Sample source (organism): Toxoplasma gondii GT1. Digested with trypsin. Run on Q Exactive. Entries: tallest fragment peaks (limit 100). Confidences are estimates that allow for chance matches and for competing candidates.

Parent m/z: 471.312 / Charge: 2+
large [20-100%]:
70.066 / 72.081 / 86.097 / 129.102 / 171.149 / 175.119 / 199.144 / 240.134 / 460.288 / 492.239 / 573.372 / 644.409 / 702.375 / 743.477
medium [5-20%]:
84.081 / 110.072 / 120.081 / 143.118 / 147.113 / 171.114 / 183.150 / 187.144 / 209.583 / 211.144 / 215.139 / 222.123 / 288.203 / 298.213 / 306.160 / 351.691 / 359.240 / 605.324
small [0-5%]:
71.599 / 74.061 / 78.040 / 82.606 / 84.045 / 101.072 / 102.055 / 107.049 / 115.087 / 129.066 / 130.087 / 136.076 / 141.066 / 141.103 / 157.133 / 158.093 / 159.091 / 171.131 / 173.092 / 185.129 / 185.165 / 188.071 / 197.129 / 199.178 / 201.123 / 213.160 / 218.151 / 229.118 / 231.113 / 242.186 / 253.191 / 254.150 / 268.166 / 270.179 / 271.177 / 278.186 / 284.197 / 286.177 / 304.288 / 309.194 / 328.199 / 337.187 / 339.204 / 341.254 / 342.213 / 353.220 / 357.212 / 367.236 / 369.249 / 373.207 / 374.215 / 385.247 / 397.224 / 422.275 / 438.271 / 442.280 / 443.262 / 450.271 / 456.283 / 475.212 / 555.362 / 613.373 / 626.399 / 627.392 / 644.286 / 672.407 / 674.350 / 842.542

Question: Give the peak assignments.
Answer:
* 72.081 = V immonium
* 171.149 = a2
* 743.477 = y7
* 199.144 = b2
* 644.409 = y6
* 86.097 = L/I immonium
* 573.372 = y5
* 460.288 = y4
* 175.119 = y1
* 143.118 = internal VA-CO
* 171.114 = internal VA
* 298.213 = b3
* 288.203 = y2
* 359.240 = y3
* 215.139 = internal LT
* 187.144 = internal LT-CO
* 271.177 = y2-NH3
* 270.179 = internal VVA
* 842.542 = y8
* 74.061 = T immonium
* 284.197 = internal VAL
* 369.249 = b4
* 357.212 = internal ALTA
* 443.262 = y4-NH3
* 185.129 = internal AL
* 157.133 = internal AL-CO
* 158.093 = y1-NH3
* 342.213 = y3-NH3
* 268.166 = internal ALT-H2O
* 286.177 = internal ALT
* 341.254 = a4
* 385.247 = internal VALT
* 197.129 = internal LT-H2O
* 442.280 = y4-H2O
* 555.362 = y5-H2O
* 173.092 = internal TA
* 626.399 = y6-H2O
* 278.186 = y5-H2O^2

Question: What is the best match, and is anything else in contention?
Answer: VVVALTAIR
Confidence in the match: almost certain

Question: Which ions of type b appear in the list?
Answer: b2, b3 and b4.

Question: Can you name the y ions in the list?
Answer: y1, y2, y3, y4, y5, y6, y7 and y8.